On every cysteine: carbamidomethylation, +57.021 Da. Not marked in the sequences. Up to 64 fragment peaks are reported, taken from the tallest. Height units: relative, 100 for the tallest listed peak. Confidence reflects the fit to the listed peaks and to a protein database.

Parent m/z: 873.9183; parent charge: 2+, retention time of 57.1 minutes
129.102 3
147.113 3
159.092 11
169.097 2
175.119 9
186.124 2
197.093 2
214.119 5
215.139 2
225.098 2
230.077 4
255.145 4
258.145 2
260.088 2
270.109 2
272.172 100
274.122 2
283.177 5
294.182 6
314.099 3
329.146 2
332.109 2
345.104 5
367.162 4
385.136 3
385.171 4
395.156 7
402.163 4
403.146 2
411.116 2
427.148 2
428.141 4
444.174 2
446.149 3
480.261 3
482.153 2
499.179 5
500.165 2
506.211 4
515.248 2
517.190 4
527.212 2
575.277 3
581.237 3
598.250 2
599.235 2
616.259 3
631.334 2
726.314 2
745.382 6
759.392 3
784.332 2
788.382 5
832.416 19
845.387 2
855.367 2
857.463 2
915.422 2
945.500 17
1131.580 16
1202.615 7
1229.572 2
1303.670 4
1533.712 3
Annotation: 159.092 [imm. W], 175.119 [y1], 186.124 [a2], 197.093 [b2-17], 214.119 [b2], 215.139 [internal LT], 230.077 [internal ND], 255.145 [y2-17], 258.145 [internal LSG], 272.172 [y2], 314.099 [internal DDT-18], 329.146 [b3], 332.109 [internal DDT], 345.104 [internal NDD], 403.146 [internal DDTA], 427.148 [b4-17], 444.174 [b4], 446.149 [internal NDDT], 527.212 [b5-18], 575.277 [y5], 598.250 [b6-18], 599.235 [b6-17], 616.259 [b6], 745.382 [y7], 784.332 [b7-18], 832.416 [y8], 915.422 [b8], 945.500 [y9], 1131.580 [y10], 1202.615 [y11], 1303.670 [y12], 1533.712 [y14]
Peptide: VNDDTAWLSGLTSDPR
Estimated confidence: 0.99
Chemical formula: C74H115N21O28 | Mass error: +0.0 ppm | Organism: Homo sapiens | Stretches of unproven order: V1-N2, G10-L11, T12-D14

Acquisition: Sample: Homo sapiens. Recorded for this sample: clinical group: histologically normal; time: adult; material: monocytes; extract: basic reversed-phase peptide fractionation; method: basic reversed-phase fractionation, LTQ Orbitrap Elite; fraction: 11. Dissociation method: HCD.